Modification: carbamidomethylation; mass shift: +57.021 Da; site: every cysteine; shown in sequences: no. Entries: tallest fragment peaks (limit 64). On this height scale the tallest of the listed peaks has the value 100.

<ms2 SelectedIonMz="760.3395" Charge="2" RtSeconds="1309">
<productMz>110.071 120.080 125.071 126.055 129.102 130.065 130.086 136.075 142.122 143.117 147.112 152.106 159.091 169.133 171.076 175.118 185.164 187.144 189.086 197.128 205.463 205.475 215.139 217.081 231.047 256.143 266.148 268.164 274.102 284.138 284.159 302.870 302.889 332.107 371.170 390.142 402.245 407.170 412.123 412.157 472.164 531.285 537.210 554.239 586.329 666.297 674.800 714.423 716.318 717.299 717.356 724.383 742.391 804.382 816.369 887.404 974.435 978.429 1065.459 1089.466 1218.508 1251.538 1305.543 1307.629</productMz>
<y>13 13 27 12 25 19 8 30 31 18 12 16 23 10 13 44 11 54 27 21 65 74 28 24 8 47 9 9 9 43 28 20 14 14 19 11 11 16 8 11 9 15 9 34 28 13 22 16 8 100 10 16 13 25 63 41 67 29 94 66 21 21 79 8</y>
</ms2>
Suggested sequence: not identified
Neutral mass: 1518.664 Da

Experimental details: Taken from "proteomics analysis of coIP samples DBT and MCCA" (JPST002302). The sample material stems from Mus musculus. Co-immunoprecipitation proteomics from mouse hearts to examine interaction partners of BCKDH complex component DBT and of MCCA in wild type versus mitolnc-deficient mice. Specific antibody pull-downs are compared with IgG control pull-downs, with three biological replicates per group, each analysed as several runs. Proteins were subjected to digestion with trypsin. Setup: Q Exactive, HCD.